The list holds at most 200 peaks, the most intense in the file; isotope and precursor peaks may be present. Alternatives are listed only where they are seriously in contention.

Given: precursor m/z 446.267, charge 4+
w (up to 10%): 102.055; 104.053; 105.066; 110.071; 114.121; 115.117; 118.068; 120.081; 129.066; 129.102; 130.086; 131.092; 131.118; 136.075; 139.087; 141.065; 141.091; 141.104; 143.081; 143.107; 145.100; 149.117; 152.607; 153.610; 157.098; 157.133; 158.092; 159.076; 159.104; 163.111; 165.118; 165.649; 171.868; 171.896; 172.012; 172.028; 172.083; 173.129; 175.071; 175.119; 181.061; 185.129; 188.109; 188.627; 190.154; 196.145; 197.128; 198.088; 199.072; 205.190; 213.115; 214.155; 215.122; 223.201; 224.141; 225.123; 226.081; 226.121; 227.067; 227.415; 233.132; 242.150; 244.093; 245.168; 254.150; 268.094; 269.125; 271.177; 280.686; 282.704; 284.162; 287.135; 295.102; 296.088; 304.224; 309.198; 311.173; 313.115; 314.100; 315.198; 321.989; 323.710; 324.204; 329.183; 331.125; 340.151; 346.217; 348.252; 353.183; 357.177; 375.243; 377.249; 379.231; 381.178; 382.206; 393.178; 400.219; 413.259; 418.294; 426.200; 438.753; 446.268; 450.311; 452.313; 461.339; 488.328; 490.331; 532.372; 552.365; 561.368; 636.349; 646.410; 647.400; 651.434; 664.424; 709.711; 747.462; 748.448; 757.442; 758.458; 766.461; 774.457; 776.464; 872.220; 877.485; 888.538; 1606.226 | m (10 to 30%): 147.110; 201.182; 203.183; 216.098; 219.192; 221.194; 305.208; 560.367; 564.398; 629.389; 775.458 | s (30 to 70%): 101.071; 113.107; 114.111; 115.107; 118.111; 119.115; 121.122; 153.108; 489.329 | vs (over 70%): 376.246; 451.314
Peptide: [+304.2054]-ALASQLQDSLK[+304.2054] (99%)
Modified residues: an iTRAQ 8-plex tag on the N-terminus and an iTRAQ 8-plex tag on K11; Chemical formula: C64[13C]14H136N20[15N]2O24; Monoisotopic mass: 1781.0508 Da; Intensity explained: 63%; Measured neutral mass: 1781.039 Da
Interpreted peaks: 101.071 is Imm-Q, 113.107 is reporter, 114.111 is reporter, 114.121 is reporter, 115.107 is reporter, 115.117 is reporter, 118.111 is reporter, 119.115 is reporter, 121.122 is reporter, 141.065 is AS-H2O internal, 157.133 is LA-CO internal, 159.076 is AS internal, 185.129 is LA internal, 198.088 is SQ-H2O internal, 214.155 is QL-CO internal, 216.098 is SQ internal, 242.150 is QL internal, 244.093 is QD internal, 269.125 is ASQ-H2O internal, 282.704 is y2^2+, 287.135 is ASQ internal, 305.208 is tag ion, 331.125 is QDS internal, 348.252 is a1, 357.177 is LQD internal, 376.246 is b1, 377.249 is b1 iso1, 400.219 is LASQ internal, 438.753 is y5-H2O^2+, 446.268 is p^4+, 451.314 is y1, 452.313 is y1 iso1, 461.339 is a2, 489.329 is b2, 490.331 is b2 iso1, 532.372 is a3, 560.367 is b3, 561.368 is b3 iso1, 564.398 is y2, 629.389 is b4-H2O, 647.400 is b4, 651.434 is y3, 747.462 is a5, 748.448 is y4-H2O, 757.442 is b5-H2O, 766.461 is y4, 775.458 is b5, 776.464 is b5 iso1, 877.485 is y5-NH3, 888.538 is b6

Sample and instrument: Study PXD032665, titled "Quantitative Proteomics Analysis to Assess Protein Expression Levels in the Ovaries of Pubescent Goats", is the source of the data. Sampled organism(s): Capra hircus. The sample was digested using trypsin. The mass spectrometer was Q Exactive HF.